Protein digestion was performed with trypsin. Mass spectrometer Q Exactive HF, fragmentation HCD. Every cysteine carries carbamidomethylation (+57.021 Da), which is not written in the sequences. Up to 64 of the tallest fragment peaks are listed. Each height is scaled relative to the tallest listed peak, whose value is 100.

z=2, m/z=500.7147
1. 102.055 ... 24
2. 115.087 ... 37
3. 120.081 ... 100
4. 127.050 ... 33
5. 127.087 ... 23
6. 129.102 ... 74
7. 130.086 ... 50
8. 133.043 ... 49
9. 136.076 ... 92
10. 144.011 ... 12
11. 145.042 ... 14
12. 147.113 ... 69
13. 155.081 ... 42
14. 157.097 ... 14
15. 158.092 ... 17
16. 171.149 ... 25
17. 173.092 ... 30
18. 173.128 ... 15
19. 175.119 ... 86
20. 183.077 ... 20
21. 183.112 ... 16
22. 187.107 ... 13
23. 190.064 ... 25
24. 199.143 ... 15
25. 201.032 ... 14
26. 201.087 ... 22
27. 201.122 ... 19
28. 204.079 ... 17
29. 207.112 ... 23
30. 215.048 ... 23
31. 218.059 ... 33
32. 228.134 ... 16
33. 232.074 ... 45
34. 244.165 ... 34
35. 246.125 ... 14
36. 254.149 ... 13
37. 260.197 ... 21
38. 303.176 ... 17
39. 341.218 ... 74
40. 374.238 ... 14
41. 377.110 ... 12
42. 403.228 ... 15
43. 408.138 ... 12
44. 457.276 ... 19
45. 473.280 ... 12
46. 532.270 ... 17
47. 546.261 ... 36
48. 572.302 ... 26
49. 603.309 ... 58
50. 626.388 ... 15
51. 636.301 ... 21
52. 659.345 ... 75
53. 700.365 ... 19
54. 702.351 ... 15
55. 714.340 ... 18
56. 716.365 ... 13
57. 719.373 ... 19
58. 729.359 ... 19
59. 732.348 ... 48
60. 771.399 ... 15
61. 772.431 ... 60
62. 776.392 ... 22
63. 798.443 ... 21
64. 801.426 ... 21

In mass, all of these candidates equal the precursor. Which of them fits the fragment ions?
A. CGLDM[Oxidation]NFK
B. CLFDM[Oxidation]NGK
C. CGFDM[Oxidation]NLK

The answer is C.

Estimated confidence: almost certain
Marked peaks: {"120.081": "immonium F", "129.102": "y1-H2O+", "130.086": "y1-NH3+", "133.043": "a1+", "147.113": "y1+", "190.064": "a2+", "218.059": "b2+", "260.197": "y2+", "374.238": "y3+", "377.110": "int DM[Oxidation]N", "457.276": "y4-CH4SO+", "572.302": "y5-CH4SO+", "636.301": "y5+", "719.373": "y6-CH4SO+", "776.392": "y7-CH4SO+"}